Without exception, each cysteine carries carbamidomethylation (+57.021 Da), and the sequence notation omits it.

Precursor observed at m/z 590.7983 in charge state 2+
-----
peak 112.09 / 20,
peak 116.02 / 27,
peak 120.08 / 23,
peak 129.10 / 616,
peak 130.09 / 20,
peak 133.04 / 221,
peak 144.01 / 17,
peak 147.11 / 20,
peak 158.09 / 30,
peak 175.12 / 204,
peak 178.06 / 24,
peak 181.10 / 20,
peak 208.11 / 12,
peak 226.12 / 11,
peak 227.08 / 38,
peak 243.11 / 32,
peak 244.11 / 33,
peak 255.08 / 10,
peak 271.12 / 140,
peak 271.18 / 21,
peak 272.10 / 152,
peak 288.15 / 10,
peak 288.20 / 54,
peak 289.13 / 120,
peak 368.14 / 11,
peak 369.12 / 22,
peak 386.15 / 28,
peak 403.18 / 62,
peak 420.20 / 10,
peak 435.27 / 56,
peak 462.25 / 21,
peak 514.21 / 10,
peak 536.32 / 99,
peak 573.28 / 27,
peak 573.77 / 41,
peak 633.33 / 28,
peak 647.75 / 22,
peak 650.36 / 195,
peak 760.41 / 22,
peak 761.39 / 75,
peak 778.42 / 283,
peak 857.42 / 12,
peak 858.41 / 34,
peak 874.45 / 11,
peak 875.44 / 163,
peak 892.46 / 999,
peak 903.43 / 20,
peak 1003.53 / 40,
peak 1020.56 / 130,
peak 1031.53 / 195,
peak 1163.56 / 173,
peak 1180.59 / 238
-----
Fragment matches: y1 at 175.12, y2 at 288.20, y3 at 435.27, y4 at 536.32, y5 at 650.36, y6 at 778.42, y7 at 892.46, y8 at 1020.56, b2 at 289.13, b3 at 403.18, y1-NH3 at 158.09, y2-NH3 at 271.18, y5-NH3 at 633.33, y6-H2O at 760.41, y6-NH3 at 761.39, y7-H2O at 874.45, y7-NH3 at 875.44, y8-NH3 at 1003.53, b2-H2O at 271.12, b2-NH3 at 272.10, b3-NH3 at 386.15, b4-NH3 at 514.21, a1 at 133.04, parent at 1180.59, internal NQ at 243.11, R-NH3 immonium at 112.09, F immonium at 120.08
Top candidate: CKNQNTFLR
Match probability: 0.99
Molecular formula: C49H81N17O15S; Calculated mass: 1179.5819 Da; Precursor error: +0.1 ppm; Matched intensity: 71%; Backbone bonds with an ion: 8 of 8; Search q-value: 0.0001; Source protein: Eosinophil cationic protein (RNASE3, P12724); Position in protein: 64-72; Protein's organism: Homo sapiens; Residues whose order the peaks leave open: none

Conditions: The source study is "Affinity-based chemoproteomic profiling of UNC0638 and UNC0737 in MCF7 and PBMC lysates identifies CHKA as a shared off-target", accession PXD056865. The sample was taken from Homo sapiens. Conditions of this sample: strain: peripheral blood mononuclear cells; material: whole cell lysate; extract: affinity pull-down on immobilised UNC0965 (biotinylated UNC0638). Peptides were generated by digestion with trypsin. MS used: Q Exactive. Processing: isotope clusters collapsed and converted to charge 1; other peaks left as measured.